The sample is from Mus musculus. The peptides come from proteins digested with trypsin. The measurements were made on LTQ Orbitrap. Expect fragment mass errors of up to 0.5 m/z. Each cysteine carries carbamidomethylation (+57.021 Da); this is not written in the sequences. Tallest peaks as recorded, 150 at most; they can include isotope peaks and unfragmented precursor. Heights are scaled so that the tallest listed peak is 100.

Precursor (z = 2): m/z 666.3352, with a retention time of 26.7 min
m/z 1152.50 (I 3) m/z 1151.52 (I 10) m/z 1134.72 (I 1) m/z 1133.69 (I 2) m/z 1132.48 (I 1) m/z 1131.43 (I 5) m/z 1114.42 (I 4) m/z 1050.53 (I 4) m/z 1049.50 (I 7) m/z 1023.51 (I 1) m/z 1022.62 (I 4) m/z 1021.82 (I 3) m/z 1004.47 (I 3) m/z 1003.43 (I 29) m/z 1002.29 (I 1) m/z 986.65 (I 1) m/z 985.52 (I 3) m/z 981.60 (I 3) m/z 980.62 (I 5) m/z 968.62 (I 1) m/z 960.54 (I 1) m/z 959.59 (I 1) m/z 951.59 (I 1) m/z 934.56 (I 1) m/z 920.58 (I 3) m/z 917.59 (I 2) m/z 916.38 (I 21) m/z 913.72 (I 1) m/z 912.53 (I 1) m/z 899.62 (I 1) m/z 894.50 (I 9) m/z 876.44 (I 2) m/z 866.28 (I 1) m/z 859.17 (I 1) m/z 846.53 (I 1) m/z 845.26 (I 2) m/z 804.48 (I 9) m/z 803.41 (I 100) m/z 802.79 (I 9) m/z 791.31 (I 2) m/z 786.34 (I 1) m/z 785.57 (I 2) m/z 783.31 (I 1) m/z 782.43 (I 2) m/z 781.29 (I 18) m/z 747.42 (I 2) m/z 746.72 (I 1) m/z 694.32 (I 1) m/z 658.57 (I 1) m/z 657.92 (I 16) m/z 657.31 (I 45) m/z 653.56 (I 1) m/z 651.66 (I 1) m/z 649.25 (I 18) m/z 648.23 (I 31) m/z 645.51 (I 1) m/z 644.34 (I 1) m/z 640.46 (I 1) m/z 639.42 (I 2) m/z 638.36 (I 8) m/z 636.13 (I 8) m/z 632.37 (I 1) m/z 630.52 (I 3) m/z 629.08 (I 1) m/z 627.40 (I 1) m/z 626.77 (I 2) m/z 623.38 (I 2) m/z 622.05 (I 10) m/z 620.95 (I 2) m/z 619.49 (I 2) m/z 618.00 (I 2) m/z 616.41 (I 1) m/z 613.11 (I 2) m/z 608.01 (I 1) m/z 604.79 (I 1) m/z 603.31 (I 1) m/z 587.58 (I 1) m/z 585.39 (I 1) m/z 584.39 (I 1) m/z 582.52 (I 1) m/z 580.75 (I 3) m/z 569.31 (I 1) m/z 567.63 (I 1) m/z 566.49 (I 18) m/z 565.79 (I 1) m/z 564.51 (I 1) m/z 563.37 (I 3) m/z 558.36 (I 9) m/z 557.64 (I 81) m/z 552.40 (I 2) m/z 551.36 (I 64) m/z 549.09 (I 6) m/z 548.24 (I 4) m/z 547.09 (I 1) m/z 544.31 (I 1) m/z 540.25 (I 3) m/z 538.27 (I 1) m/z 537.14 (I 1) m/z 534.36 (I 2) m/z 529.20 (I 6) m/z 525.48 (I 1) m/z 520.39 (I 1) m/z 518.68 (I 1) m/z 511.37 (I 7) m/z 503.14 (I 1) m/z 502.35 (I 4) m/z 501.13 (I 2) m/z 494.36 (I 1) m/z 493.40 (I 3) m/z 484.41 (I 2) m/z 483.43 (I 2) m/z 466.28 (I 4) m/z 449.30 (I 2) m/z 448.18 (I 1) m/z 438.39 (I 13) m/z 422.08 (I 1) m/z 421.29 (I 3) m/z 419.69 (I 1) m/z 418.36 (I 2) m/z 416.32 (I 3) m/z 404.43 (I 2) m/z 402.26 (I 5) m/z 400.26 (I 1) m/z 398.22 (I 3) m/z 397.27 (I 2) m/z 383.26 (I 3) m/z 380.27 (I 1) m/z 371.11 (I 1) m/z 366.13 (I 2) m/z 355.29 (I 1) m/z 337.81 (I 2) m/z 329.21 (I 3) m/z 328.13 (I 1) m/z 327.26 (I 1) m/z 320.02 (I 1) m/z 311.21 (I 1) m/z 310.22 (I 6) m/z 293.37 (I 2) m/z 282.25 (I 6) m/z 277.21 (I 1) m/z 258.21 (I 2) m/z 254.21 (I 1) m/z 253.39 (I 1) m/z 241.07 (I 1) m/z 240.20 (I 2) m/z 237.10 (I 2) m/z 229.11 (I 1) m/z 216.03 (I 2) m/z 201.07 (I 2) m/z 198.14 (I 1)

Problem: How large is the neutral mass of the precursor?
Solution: Using (m/z − 1.00728) × 2, the mass is 1330.656 Da.

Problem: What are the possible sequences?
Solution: AEQSLHDLQER(+6.02)
Reliability: near certain
Other possibilities: n/a

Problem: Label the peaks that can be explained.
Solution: y2 = 310.22 | b3 = 329.21 | b4-H2O = 398.22 | y6++ = 402.26 | b4 = 416.32 | y3-NH3 = 421.29 | y3 = 438.39 | y8++ = 502.35 | b5-H2O = 511.37 | b5 = 529.20 | y4 = 551.36 | y4 isotope = 552.40 | y9++ = 566.49 | y10-H2O++ = 622.05 | a6 = 638.36 | b6-H2O = 648.23 | prec-H2O++ = 657.31 | b7 = 781.29 | b7 isotope = 782.43 | y6 = 803.41 | y6 isotope = 804.48 | b8-H2O = 876.44 | b8 = 894.50 | y7 = 916.38 | y8-H2O = 985.52 | y8-H2O isotope = 986.65 | y8 = 1003.43 | b9 = 1022.62 | b9 isotope = 1023.51 | b10 = 1151.52 | b10 isotope = 1152.50

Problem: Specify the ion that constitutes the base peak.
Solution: You are looking at y6 at m/z 803.41, which corresponds to the last 6 residues (HDLQER), charge 1+.